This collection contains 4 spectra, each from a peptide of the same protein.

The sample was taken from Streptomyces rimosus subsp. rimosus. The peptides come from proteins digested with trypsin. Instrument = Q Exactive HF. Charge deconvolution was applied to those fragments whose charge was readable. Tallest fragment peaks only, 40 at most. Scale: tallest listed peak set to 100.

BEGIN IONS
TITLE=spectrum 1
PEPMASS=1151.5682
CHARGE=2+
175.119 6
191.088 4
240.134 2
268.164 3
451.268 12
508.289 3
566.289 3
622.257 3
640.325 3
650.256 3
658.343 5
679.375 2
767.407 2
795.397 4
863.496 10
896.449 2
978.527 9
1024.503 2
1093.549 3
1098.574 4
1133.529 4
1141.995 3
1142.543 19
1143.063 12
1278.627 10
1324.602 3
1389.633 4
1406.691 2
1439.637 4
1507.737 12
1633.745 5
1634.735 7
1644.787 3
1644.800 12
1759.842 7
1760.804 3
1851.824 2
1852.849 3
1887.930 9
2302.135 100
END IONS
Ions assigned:
ion	m/z
y1 +R	175.119
y3 +IY	451.268
y4 +D	566.289
y5 +L	679.375
y7 +AL	863.496
y8 +D	978.527
y9 +D	1093.549
y11 +GQ	1278.627
y12 +Q	1406.691
y13 +T	1507.737
y14 +H	1644.800
y15 +D	1759.842
y16 +K	1887.930
b6	658.343
b7 +H	795.397
b8 +T	896.449
b9 +Q	1024.503
b12 +GQD	1324.602
b13 +D	1439.637
b3-H2O	268.164
b6-H2O	640.325
a7	767.407
prec-NH3²⁺	1143.063
prec	2302.135
Putative peptide: ATLEKDHTQGQDDALLDIYR (0.99)

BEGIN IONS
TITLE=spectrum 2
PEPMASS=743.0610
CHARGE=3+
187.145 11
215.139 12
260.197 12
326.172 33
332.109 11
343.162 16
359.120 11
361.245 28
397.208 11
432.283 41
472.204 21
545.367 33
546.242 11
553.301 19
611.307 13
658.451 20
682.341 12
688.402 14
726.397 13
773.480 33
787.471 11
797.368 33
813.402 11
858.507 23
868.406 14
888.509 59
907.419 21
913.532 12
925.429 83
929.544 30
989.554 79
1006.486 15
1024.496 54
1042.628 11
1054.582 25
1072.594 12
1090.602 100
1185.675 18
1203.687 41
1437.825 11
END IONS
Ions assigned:
ion	m/z
y2 +IK	260.197
y3 +T	361.245
y4 +A	432.283
y5 +I	545.367
y6 +I	658.451
y7 +D	773.480
y8 +D	888.509
y9 +T	989.554
y10 +T	1090.602
y11 +L	1203.687
b4	343.162
b5 +E	472.204
b7 +PL	682.341
b8 +D	797.368
b9 +A	868.406
b10 +G	925.429
b11 +V	1024.496
y10-H2O	1072.594
y11-H2O	1185.675
b10-H2O	907.419
b11-H2O	1006.486
int(LT-CO)	187.145
int(LT)	215.139
int(PLD)	326.172
int(TDD)	332.109
int(GGDE)	359.120
int(PLDA)	397.208
int(PLDAGV)	553.301
Putative peptide: LGGDEPLDAGVLTTDDIIATIK (0.99)

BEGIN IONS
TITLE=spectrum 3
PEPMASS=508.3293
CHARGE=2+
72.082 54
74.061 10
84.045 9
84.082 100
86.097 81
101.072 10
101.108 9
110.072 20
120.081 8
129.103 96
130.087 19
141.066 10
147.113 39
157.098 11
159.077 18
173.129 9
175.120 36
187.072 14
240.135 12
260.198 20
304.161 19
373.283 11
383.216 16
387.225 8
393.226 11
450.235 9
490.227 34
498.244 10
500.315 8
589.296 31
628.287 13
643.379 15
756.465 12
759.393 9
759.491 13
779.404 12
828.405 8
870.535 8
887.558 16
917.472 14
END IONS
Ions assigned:
ion	m/z
y1 +K	147.113
y2 +L	260.198
y3 +L	373.283
y8	887.558
b6	643.379
b7 +L	756.465
y1-H2O	129.103
y1-NH3	130.087
y8-NH3	870.535
b2-NH3	240.135
a1	101.108
int(SVTV)	387.225
Imm-V	72.082
Imm-T	74.061
Imm-Q-NH3	84.045
Imm-K-NH3	84.082
Imm-L/I	86.097
Imm-Q	101.072
Putative peptide: KQSVTVLLK (0.99)

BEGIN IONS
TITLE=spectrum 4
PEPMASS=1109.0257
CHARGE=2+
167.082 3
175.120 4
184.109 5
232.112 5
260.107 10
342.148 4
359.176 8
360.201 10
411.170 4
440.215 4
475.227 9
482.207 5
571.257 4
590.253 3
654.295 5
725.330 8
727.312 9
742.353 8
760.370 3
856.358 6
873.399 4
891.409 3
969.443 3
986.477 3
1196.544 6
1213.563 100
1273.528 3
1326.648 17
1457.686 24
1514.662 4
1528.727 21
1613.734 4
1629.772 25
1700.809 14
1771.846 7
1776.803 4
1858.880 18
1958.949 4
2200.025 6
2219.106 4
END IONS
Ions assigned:
ion	m/z
y1 +R	175.120
y3 +AN	360.201
y4 +D	475.227
y5 +D	590.253
y6 +H	727.312
y7 +E	856.358
y8 +L	969.443
y10 +PF	1213.563
y11 +I	1326.648
y12 +M	1457.686
y13 +A	1528.727
y14 +T	1629.772
y15 +A	1700.809
y16 +A	1771.846
y17 +S	1858.880
b2 +QM	260.107
b3 +V	359.176
b8	760.370
b9 +M	891.409
y10-NH3	1196.544
b3-NH3	342.148
b6-NH3	571.257
b8-H2O	742.353
b9-H2O	873.399
b10-H2O	986.477
a2	232.112
Putative peptide: QMVSAATAMIPFLEHDDANR (0.99)

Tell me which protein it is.
DNA-directed RNA polymerase subunit beta (rpoB, A0ABY3Z409).

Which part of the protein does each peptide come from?
KQSVTVLLK (219-227), ATLEKDHTQGQDDALLDIYR (248-267), LGGDEPLDAGVLTTDDIIATIK (308-329), QMVSAATAMIPFLEHDDANR (571-590).

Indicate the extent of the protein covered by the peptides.
They cover 6% of the protein, 71 of its 1160 residues.